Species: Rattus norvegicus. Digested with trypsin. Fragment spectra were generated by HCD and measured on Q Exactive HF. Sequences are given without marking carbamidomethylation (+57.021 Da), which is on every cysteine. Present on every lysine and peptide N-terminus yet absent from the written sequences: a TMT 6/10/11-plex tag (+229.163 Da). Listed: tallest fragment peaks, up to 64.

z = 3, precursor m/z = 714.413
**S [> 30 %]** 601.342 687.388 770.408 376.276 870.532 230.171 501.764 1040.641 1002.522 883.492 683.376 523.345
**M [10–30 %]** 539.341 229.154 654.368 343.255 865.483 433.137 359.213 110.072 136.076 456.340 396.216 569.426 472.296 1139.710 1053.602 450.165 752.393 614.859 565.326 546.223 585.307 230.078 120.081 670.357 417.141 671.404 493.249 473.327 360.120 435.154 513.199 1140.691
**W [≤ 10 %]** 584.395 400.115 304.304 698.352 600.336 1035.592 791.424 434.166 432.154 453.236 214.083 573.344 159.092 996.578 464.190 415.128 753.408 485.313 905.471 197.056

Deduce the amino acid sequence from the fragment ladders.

The precursor's neutral mass is 2140.217 Da, given m/z 714.413 and charge 3+.

The y-ion series, read from the C-terminus, with a start of 19.018 (water plus a proton):
y1 376.276: +357.258 = K(+229.16)
y2 539.341: +163.065 = Y
y3 654.368: +115.027 = D
y4 791.424: +137.056 = H
y5 905.471: +114.047 = N
y6 1002.522: +97.051 = P
What remains between the final y ion and the whole peptide (MH+)? 1138.70 = an unread stretch

With a proton (1.007) as the starting point, the b ladder from the N-terminus reads:
b1 343.255: +342.248 = L/I with the terminal +229.16
b2 456.340: +113.085 = L/I
b3 569.426: +113.086 = L/I
b5 870.532: +301.106 = perhaps D + W (order unknown)
b7 1040.641: +170.109 = perhaps A + V, or G + L/I (order unknown)
b8 1139.710: +99.069 = V

Partial sequence: LLL[301.106 Da][170.109 Da]VPNHDYK. Any L could be I.

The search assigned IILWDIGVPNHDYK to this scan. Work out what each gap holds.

301.106 Da is WD, whose residues add up to 301.106.
170.109 Da is IG, whose residues add up to 170.106.
Its calculated mass is 2140.209 Da, and the precursor gives 2140.217.

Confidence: near certain, 99%
Interpreted peaks: y1 +K (376.276), y2 +Y (539.341), y3 +D (654.368), y4 +H (791.424), y4++ (396.216), y5 +N (905.471), y5++ (453.236), y6 +P (1002.522), y6++ (501.764), b1 +I (343.255), b2 +I (456.340), b3 +L (569.426), b5 +WD (870.532), b7 +IG (1040.641), b8 +V (1139.710), b13++ (883.492), y6-NH3++ (493.249), int. PNHD (464.190), imm H (110.072), imm Y (136.076), imm W (159.092), cleaved tag (230.171)